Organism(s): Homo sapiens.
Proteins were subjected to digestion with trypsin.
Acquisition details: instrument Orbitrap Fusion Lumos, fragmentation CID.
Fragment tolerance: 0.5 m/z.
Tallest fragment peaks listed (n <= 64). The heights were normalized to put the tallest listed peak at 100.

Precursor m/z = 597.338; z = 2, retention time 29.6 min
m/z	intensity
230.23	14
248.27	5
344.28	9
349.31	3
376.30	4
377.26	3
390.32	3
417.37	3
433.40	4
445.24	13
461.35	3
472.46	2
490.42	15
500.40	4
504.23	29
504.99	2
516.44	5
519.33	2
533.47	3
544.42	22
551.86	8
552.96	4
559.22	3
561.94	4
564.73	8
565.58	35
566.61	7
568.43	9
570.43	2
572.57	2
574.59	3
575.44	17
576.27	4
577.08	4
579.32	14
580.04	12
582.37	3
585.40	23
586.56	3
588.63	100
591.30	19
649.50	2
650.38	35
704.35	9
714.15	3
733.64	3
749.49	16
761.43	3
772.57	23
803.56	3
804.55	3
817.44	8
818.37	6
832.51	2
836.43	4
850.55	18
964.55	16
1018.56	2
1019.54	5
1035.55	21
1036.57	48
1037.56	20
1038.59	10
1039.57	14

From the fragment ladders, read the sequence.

Precursor at m/z 597.338 and 2+, hence neutral mass 1192.661 Da.

For the y series, read from the C-terminus and start from water plus a proton (19.018):
y1 376.30: +357.28 = K(+229.16)
y2 433.40: +57.10 = G
y3 490.42: +57.02 = G
y4 650.38: +159.96 = C(+57.02)
y5 749.49: +99.11 = V
y6 850.55: +101.06 = T
Gap from the last y ion to MH+: 343.12 = N with the terminal +229.16

b-ion series, N-terminus onward, starting at 1.007 (a proton):
b1 344.28: +343.27 = N with the terminal +229.16
b2 445.24: +100.96 = T
b3 544.42: +99.18 = V
b4 704.35: +159.93 = C(+57.02)
b5 761.43: +57.08 = G
What remains between the final b ion and the whole peptide (MH+, less water)? 414.23 = a mass that would fit G + K(+229.16)

The matching peptide is [TMT6plex]-NTVC[Carbamidomethyl]GGK[TMT6plex]; 1192.664 Da is its calculated mass.

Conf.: secure
Assigned peaks:
m/z 588.63: parent-18^2
m/z 650.38: y4
m/z 544.42: b3
m/z 850.55: y6
m/z 749.49: y5
m/z 490.42: y3
m/z 445.24: b2
m/z 704.35: b4
m/z 344.28: b1
m/z 516.44: a3
m/z 376.30: y1
m/z 433.40: y2
m/z 417.37: a2
m/z 761.43: b5
m/z 472.46: y3-18
m/z 832.51: y6-18